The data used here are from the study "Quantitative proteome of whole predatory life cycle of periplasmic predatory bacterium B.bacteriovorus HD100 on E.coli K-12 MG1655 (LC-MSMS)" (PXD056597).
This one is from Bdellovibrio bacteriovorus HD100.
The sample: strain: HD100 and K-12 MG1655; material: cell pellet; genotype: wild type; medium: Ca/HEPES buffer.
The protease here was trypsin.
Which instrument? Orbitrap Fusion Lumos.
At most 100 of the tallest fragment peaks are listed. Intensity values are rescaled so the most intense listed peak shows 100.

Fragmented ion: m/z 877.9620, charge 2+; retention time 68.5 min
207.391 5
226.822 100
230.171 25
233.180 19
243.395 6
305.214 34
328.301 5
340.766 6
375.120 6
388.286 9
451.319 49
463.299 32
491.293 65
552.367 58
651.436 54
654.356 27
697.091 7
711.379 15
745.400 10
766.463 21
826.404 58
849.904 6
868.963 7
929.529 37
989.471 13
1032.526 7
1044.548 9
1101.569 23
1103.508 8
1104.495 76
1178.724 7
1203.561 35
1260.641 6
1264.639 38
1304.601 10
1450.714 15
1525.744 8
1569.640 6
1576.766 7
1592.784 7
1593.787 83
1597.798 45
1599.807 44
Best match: [TMTpro]-WYGDYDVTK[TMTpro]
How sure: 0.99
Other candidates: none close
PTMs: a TMTpro tag on the N-terminus and a TMTpro tag on K9 | Formula: C70[13C]14H121N13[15N]4O23 | Calculated monoisotopic mass: 1753.9172 Da | Precursor error: -4.4 ppm | Bond coverage: 8 of 8 | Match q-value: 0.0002 | Source protein: Uncharacterized protein TP-0789 domain-containing protein (Bd3159, Q6MIJ7) | Position in protein: 118-126 | Observed mass: 1753.909 Da | Order not shown by the fragments: none
Peak identities:
* 1104.50 = b6+
* 491.29 = b1+
* 552.37 = y2+
* 826.40 = b4+
* 651.44 = y3+
* 451.32 = y1+
* 1264.64 = y8+
* 929.53 = y5+
* 1203.56 = b7+
* 305.21 = cleaved tag
* 463.30 = a1+
* 654.36 = b2+
* 1101.57 = y7+
* 766.46 = y4+
* 711.38 = b3+
* 989.47 = b5+
* 1304.60 = b8+
* 1044.55 = y6+
* 868.96 = parent-H2O++